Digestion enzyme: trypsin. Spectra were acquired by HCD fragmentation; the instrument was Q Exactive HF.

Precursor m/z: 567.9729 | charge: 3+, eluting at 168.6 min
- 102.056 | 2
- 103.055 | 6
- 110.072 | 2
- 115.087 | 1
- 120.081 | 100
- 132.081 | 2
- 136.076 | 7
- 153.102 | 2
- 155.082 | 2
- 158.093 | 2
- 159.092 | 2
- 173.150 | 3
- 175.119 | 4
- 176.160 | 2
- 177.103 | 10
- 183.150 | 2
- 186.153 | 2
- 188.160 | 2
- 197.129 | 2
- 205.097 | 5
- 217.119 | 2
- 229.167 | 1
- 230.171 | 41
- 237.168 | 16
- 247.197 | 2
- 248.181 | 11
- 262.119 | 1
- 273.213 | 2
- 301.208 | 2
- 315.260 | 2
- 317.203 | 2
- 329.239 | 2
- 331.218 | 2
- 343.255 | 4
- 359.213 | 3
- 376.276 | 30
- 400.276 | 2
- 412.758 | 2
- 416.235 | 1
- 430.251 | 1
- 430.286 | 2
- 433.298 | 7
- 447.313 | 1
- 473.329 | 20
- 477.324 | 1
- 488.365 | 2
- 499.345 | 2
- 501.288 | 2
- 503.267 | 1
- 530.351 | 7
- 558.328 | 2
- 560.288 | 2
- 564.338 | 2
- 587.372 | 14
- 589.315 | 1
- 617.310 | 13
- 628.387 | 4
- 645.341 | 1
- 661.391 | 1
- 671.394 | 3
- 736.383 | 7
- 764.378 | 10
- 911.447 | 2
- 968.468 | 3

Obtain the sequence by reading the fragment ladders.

The neutral mass is 1700.897 Da for the 3+ precursor at m/z 567.9729.

y ladder, read from the C-terminal end, beginning with water plus a proton (19.018):
y1 376.276: +357.258 = K(+229.16)
y2 473.329: +97.053 = P
y3 530.351: +57.022 = G
y4 587.372: +57.021 = G
End of the y ladder to MH+: 1114.53 = an open gap

b ions, from the N-terminus, starting at a proton (1.007):
b1 359.213: +358.206 = E with the terminal +229.16
b2 416.235: +57.022 = G
b3 503.267: +87.032 = S
b4 560.288: +57.021 = G
b5 617.310: +57.022 = G
b6 764.378: +147.068 = F
b7 911.447: +147.069 = F
b8 968.468: +57.021 = G

From b 968.468, y 587.372 and the neutral mass: 147.07 = F

The peptide that matches is [+229.1629]-EGSGGFFGFGGPK[+229.1629], with a calculated mass of 1700.893 Da.

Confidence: firm, 99%
Annotation: 376.276 y1, 473.329 y2, 237.168 y2²⁺, 530.351 y3, 587.372 y4, 359.213 b1, 416.235 b2, 503.267 b3, 560.288 b4, 617.310 b5, 764.378 b6, 911.447 b7, 968.468 b8, 331.218 a1, 589.315 a5, 736.383 a6, 155.082 int(GP), 177.103 int(GF-CO), 205.097 int(GF), 262.119 int(GGF), 102.056 immonium E, 120.081 immonium F, 230.171 intact tag